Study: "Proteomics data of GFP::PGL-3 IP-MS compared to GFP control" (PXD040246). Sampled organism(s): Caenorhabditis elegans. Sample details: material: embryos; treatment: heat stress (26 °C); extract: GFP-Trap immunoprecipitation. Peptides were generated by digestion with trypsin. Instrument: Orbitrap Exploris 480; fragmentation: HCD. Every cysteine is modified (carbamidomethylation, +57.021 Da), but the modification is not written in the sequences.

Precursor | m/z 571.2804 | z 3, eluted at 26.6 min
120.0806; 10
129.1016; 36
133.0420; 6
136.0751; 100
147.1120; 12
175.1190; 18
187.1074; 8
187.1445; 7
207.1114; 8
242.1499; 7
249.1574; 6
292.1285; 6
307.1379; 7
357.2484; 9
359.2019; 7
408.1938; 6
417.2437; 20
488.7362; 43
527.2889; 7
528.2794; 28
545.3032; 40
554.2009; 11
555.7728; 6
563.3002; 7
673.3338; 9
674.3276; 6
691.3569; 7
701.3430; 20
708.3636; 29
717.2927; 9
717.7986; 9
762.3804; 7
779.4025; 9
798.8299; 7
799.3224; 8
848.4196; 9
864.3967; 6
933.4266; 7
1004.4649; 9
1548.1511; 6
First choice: KIQSEDYS[-18.0106]AYQIER - probable, 90%
Modified residues: dehydration on S8; Chemical formula: C75H114N20O26; Calculated monoisotopic mass: 1710.8213 Da; Precursor mass error: -1.1 ppm; Explained intensity: 56%; Backbone bonds with an ion: 7 of 13; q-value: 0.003; Taxon: Caenorhabditis elegans; Precursor neutral mass: 1710.819 Da; Order not fixed by the main ion series: K1-D6, I12-E13
Peaks accounted for:
120.0806; 10 unknown
129.1016; 36 unknown
133.0420; 6 unknown
136.0751; 100 immonium Y
147.1120; 12 unknown
175.1190; 18 y1
187.1074; 8 unknown
187.1445; 7 unknown
207.1114; 8 unknown
242.1499; 7 int IQ
249.1574; 6 unknown
292.1285; 6 int YQ
307.1379; 7 unknown
357.2484; 9 unknown
359.2019; 7 unknown
408.1938; 6 unknown
417.2437; 20 y3
488.7362; 43 unknown
527.2889; 7 y4-H2O
528.2794; 28 y4-NH3
545.3032; 40 y4
554.2009; 11 unknown
555.7728; 6 unknown
563.3002; 7 unknown
673.3338; 9 unknown
674.3276; 6 unknown
691.3569; 7 unknown
701.3430; 20 b6
708.3636; 29 y5
717.2927; 9 unknown
717.7986; 9 unknown
762.3804; 7 y6-NH3
779.4025; 9 y6
798.8299; 7 unknown
799.3224; 8 unknown
848.4196; 9 y7
864.3967; 6 b7
933.4266; 7 b8
1004.4649; 9 b9
1548.1511; 6 unknown